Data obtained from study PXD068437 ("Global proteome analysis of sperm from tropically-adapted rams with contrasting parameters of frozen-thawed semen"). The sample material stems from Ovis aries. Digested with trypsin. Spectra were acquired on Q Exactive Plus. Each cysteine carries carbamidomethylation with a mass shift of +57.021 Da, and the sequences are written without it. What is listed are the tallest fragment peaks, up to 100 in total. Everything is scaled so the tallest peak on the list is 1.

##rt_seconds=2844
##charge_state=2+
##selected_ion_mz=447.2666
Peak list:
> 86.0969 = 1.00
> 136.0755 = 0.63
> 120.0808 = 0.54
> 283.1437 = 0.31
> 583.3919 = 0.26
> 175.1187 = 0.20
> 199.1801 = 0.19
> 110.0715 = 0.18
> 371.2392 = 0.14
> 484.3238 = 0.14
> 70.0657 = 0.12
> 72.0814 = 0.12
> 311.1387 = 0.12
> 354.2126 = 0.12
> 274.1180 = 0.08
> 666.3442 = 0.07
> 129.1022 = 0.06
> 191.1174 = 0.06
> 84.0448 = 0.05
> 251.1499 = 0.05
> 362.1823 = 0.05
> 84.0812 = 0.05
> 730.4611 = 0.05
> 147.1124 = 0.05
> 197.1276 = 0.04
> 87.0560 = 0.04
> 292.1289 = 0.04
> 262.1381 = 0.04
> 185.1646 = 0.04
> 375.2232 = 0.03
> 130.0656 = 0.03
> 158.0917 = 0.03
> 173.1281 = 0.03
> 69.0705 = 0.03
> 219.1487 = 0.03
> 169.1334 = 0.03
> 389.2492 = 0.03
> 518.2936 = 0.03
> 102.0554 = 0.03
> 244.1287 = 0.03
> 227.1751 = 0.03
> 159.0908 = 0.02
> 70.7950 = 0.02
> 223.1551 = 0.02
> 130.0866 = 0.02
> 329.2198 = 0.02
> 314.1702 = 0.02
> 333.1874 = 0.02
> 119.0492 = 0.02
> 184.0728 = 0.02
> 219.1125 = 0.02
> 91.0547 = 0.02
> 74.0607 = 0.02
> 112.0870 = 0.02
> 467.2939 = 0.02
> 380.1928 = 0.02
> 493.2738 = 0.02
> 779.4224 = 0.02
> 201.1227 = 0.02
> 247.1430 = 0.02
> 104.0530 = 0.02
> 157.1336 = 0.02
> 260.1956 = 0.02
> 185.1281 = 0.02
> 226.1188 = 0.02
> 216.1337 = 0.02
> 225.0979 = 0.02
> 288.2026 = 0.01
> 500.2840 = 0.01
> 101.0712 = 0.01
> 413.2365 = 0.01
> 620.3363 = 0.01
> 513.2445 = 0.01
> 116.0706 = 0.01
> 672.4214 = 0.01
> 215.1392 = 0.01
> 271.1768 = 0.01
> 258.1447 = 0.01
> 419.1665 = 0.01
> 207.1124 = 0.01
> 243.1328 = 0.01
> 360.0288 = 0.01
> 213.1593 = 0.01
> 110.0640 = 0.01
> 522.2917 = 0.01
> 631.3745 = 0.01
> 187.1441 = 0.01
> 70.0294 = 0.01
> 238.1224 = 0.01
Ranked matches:
1) YFVLPVR (confidence 99%)
Modified residues: none
Calculated mass: 892.5171 Da
Matched intensity: 67%
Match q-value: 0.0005
Species: Ovis aries
Order taken from the database: P5-V6
Ion assignments: 86.0969 immonium L/I | 136.0755 immonium Y | 120.0808 immonium F | 283.1437 a2 | 583.3919 y5 | 175.1187 y1 | 371.2392 y3 | 484.3238 y4 | 70.0657 immonium P | 72.0814 immonium V | 311.1387 b2 | 354.2126 y3-NH3 | 730.4611 y6 | 197.1276 PV internal | 185.1646 VL-CO internal | 158.0917 y1-NH3 | 219.1487 FV-CO internal | 169.1334 PV-CO internal | 112.0870 immonium R-NH3 | 467.2939 y4-NH3 | 247.1430 FV internal | 213.1593 VL internal